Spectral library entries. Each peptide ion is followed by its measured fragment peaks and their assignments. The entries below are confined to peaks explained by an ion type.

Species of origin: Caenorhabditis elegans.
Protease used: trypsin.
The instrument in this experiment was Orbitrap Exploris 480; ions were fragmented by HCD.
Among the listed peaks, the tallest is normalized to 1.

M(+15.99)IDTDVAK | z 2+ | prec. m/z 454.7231
129.102: 0.424 (y1-H2O) / 130.085: 0.302 (y1-NH3) /
147.112: 0.509 (y1) / 200.139: 0.077 (y2-H2O) /
218.148: 0.416 (y2) / 233.131: 0.901 (a2) /
261.124: 0.068 (b2) / 317.217: 0.275 (y3) /
332.108: 0.187 (internal DTD) / 422.722: 1.000 (precursor-CH4SO++) /
431.175: 0.100 (internal DTDV) / 432.244: 0.088 (y4) /
446.212: 0.097 (precursor-NH3++) / 528.227: 0.130 (b5-CH4SO) /
533.289: 0.199 (y5) / 592.228: 0.059 (b5) /
627.297: 0.106 (b6-CH4SO) / 648.316: 0.855 (y6) /
698.333: 0.066 (b7-CH4SO) / 761.399: 0.199 (y7)
Match confidence: near certain, 99%

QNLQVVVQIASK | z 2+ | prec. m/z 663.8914
129.101: 1.000 (y1-H2O) / 147.112: 0.332 (y1) /
225.097: 0.196 (b2-H2O) / 226.081: 0.271 (b2-NH3) /
234.144: 0.279 (y2) / 243.108: 0.472 (b2) /
305.181: 0.299 (y3) / 339.163: 0.362 (b3-NH3) /
356.190: 0.360 (b3) / 418.262: 0.193 (y4) /
467.225: 0.282 (b4-NH3) / 566.291: 0.181 (b5-NH3) /
645.392: 0.451 (y6) / 654.885: 0.750 (precursor-H2O++) /
744.455: 0.757 (y7) / 843.527: 0.600 (y8) /
971.586: 0.531 (y9) / 1084.665: 0.196 (y10)
Match confidence: near certain, 99%

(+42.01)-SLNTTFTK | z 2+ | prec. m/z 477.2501
120.081: 0.565 (Imm-F) / 129.102: 0.648 (y1-H2O) /
130.049: 0.158 (b1) / 130.086: 0.164 (y1-NH3) /
147.112: 0.430 (y1) / 216.097: 0.215 (internal NT) /
225.122: 0.621 (b2-H2O) / 228.133: 0.291 (internal LN) /
248.159: 0.386 (y2) / 357.176: 0.198 (b3) /
395.224: 0.350 (y3) / 496.275: 0.355 (y4) /
597.323: 0.647 (y5) / 693.352: 0.423 (y6-H2O) /
694.340: 0.800 (y6-NH3) / 711.363: 1.000 (y6)
Match confidence: near certain, 99%